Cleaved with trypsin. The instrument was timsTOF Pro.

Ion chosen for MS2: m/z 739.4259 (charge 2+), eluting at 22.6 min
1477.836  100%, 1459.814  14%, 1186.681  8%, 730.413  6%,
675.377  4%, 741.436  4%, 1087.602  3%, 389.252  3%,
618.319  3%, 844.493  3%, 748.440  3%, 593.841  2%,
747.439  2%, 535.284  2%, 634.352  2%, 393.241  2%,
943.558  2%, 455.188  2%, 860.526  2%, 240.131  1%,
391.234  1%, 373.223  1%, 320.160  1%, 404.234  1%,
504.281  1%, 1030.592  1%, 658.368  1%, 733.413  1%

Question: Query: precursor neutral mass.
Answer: From (m/z − 1.00728) × 2 we get 1476.837 Da.

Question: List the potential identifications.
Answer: KYVGSVILNDNKK
How sure: almost certain, 99%

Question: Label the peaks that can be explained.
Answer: int YVG (320.160); b3-H2O+ (373.223); y3+ (389.252); b3+ (391.234); y4+ (504.281); b5+ (535.284); y11++ (593.841); y5+ (618.319); b6+ (634.352); y12++ (675.377); parent-H2O++ (730.413); b7+ (747.439); y7+ (844.493); b8+ (860.526); y8+ (943.558); y9+ (1030.592); y10+ (1087.602); y11+ (1186.681); parent+ (1477.836)

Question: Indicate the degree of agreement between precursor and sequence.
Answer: The theoretical m/z is 739.4223, which gives an error of +4.9 ppm.